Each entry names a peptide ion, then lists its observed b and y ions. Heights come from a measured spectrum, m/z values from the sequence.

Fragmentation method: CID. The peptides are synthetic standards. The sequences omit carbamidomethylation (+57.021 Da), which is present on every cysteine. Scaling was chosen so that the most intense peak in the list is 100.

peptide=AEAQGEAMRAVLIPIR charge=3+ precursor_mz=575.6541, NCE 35
175.119 1 y1
193.132 1 y3^2
201.087 9 b2
249.674 1 y4^2
272.124 5 b3
288.203 1 y2
306.216 1 y5^2
355.750 1 y6^2
385.256 18 y3
391.268 1 y7^2
400.183 5 b4
469.319 6 y8^2
472.716 6 b9^2
498.340 20 y4
508.235 14 b10^2
534.839 7 y9^2
557.769 57 b11^2
570.358 8 y10^2
586.247 1 b6
611.424 48 y5
614.311 33 b12^2
634.879 6 y11^2
657.284 3 b7
663.390 48 y12^2
670.853 12 b13^2
710.492 4 y6
719.380 1 b14^2
727.419 32 y13^2
762.938 100 y14^2
775.922 1 b15^2
781.529 4 y7
788.324 1 b8
827.459 1 y15^2
937.631 1 y8
944.425 1 b9
1015.463 3 b10
1114.531 2 b11
1227.615 1 b12
1340.699 1 b13

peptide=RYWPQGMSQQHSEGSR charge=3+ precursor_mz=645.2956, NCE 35
253.629 4 b3^2
262.151 12 y2
268.127 1 y5^2
302.156 6 b4^2
319.172 25 y3
320.172 9 b2
336.657 29 y6^2
366.185 7 b5^2
394.696 25 b6^2
400.686 5 y7^2
448.215 34 y4
460.216 11 b7^2
503.732 14 b8^2
506.251 75 b3
508.231 34 y9^2
535.247 100 y5
567.761 17 b9^2
602.262 52 y11^2
603.304 29 b4
666.292 2 y12^2
672.306 86 y6
700.320 51 b11^2
714.818 46 y13^2
731.362 32 b5
743.836 30 b12^2
788.384 47 b6
800.365 47 y7
807.858 7 y14^2
808.357 33 b13^2
836.868 10 b14^2
880.384 21 b15^2
889.389 12 y15^2
919.424 42 b7
928.423 16 y8
1006.456 22 b8
1015.455 33 y9
1134.515 23 b9
1146.496 1 y10
1203.517 8 y11
1262.573 27 b10
1331.576 2 y12
1399.632 1 b11
1428.628 2 y13

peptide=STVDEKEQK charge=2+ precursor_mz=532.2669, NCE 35
189.087 14 b2
275.171 27 y2
288.155 3 b3
331.179 74 y5^2
388.693 7 y6^2
395.185 2 b7^2
403.182 16 b4
404.214 15 y3
438.227 100 y7^2
488.751 26 y8^2
532.225 1 b5
532.309 1 y4
660.320 8 b6
661.352 45 y5
776.378 84 y6
789.362 66 b7
875.447 49 y7
917.421 26 b8
976.495 1 y8

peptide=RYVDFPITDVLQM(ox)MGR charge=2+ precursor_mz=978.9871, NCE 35
320.172 1 b2
363.181 2 y3
419.240 4 b3
510.216 2 y4
534.267 100 b4
554.277 4 b9^2
590.297 13 y10^2
603.811 6 b10^2
638.275 2 y5
660.353 2 b11^2
681.336 13 b5
712.357 3 y12^2
724.383 3 b12^2
751.359 9 y6
769.871 4 y13^2
778.388 4 b6
797.900 9 b13^2
819.405 8 y14^2
850.427 33 y7
863.421 7 b14^2
891.472 4 b7
965.454 4 y8
992.520 3 b8
1066.502 4 y9
1107.547 44 b9
1179.586 3 y10
1206.615 8 b10
1276.639 9 y11
1319.699 6 b11
1423.707 68 y12
1447.758 3 b12
1538.734 1 y13
1594.793 1 b13
1637.803 1 y14
1782.855 3 b15
1800.866 3 y15

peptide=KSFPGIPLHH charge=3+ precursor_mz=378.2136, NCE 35
108.571 1 b2^2
147.071 1 y2^2
156.077 9 y1
182.105 1 b3^2
203.614 1 y3^2
216.134 1 b2
252.140 100 y4^2
259.142 1 b5^2
293.136 3 y2
308.682 1 y5^2
315.684 9 b6^2
337.193 1 y6^2
363.203 6 b3
364.211 4 b7^2
385.719 3 y7^2
406.220 4 y3
459.253 1 y8^2
460.255 1 b4
489.282 5 b9^2
503.272 80 y4
517.277 53 b5
616.357 1 y5
630.361 30 b6
673.378 1 y6
727.414 1 b7
770.431 1 y7
840.498 1 b8

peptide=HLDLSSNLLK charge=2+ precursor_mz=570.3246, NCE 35
251.150 37 b2
260.197 4 y2
283.650 1 b5^2
287.682 1 y5^2
331.198 1 y6^2
366.177 8 b3
373.281 1 y3
384.188 1 b7^2
387.740 1 y7^2
440.730 3 b8^2
445.253 1 y8^2
479.261 6 b4
487.324 1 y4
497.272 1 b9^2
501.795 1 y9^2
566.293 1 b5
574.356 1 y5
653.325 1 b6
661.388 13 y6
767.368 10 b7
774.472 19 y7
880.452 16 b8
889.499 100 y8
993.536 16 b9
1002.583 25 y9

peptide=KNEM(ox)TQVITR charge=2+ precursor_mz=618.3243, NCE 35
175.119 17 y1
243.145 8 b2
276.167 35 y2
359.216 10 y6^2
372.188 31 b3
374.668 5 b6^2
389.251 58 y3
432.734 13 y7^2
480.745 18 b8^2
488.319 40 y4
519.223 30 b4
531.268 27 b9^2
554.277 61 y9^2
717.425 42 y6
748.329 14 b6
847.398 4 b7
864.461 55 y7
960.482 79 b8
993.503 51 y8
1061.530 28 b9
1107.546 100 y9

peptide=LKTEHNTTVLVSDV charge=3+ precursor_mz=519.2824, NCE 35
172.121 1 b3^2
233.113 4 y2
242.186 1 b2
305.171 1 b5^2
320.145 7 y3
343.234 1 b3
362.193 1 b6^2
412.717 5 b7^2
419.214 2 y4
463.241 2 b8^2
472.277 1 b4
512.775 2 b9^2
532.298 1 y5
542.785 1 y10^2
569.317 11 b10^2
607.307 1 y11^2
609.336 1 b5
618.851 54 b11^2
631.366 1 y6
657.830 1 y12^2
662.367 26 b12^2
719.880 100 b13^2
721.878 1 y13^2
723.378 1 b6
732.414 1 y7
824.426 1 b7
833.461 1 y8
925.474 1 b8
947.504 1 y9
1024.542 1 b9
1137.626 1 b10

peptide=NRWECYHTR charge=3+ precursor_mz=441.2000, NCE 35
136.079 15 b2^2
175.119 9 y1
207.116 19 y3^2
229.119 1 b3^2
271.151 16 b2
276.167 44 y2
288.648 11 y4^2
293.640 9 b4^2
368.663 29 y5^2
373.656 9 b5^2
413.226 100 y3
433.185 10 y6^2
455.187 3 b6^2
457.231 14 b3
523.717 16 b7^2
526.224 9 y7^2
574.241 9 b8^2
576.289 45 y4
586.273 53 b4
604.275 7 y8^2
736.320 14 y5
746.304 30 b5
865.362 2 y6
909.367 15 b6
1046.426 1 b7
1051.441 1 y7
1147.474 1 b8